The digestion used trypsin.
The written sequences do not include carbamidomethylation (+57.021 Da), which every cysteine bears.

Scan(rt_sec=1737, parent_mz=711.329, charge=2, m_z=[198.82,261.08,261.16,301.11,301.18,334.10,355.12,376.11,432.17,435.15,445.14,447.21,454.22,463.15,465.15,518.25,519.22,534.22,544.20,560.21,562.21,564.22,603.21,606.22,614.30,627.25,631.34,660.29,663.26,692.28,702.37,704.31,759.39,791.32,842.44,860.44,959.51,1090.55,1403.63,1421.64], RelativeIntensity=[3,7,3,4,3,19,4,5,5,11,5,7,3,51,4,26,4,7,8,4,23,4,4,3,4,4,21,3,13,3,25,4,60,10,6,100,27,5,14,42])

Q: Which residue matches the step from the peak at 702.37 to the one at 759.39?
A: Observed 57.02, residue mass 57.02, matched to glycine (G).

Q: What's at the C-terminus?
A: K, that is, lysine.

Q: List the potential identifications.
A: SDMEVTGALANDAK (prob. 0.99)

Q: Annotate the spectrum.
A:
mz,ion
334.10,b_3
435.15,a_4
445.14,b_4-H2O
447.21,y_4
463.15,b_4
518.25,y_5
534.22,a_5
544.20,b_5-H2O
562.21,b_5
614.30,y_6-NH3
631.34,y_6
663.26,b_6
702.37,y_7
759.39,y_8
791.32,b_8
842.44,y_9-H2O
860.44,y_9
959.51,y_10

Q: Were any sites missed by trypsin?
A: Zero missed sites.

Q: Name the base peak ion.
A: m/z 860.44 corresponds to y_9, i.e. the last 9 residues (TGALANDAK), charge 1+.

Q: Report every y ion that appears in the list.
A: y4, y5, y6, y7, y8, y9 and y10.

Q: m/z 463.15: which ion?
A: mz=463.15; ion=b_4; description=the first 4 residues (SDME), charge 1+